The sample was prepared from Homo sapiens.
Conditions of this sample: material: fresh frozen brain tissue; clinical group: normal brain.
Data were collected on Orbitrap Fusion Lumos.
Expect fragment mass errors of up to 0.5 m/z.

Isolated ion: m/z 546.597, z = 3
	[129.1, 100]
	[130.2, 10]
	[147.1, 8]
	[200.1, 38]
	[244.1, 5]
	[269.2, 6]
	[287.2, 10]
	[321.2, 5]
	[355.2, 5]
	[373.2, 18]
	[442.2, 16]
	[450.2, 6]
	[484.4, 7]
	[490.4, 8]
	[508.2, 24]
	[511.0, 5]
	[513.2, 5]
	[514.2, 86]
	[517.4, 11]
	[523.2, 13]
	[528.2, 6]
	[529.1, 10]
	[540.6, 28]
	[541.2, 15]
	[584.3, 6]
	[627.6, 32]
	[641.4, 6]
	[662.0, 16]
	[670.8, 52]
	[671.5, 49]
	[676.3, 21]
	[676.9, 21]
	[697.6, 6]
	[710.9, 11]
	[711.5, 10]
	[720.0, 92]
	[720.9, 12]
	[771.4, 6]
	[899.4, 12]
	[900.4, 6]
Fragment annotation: no assignments
Match: no confident match
Observed mass: 1636.769 Da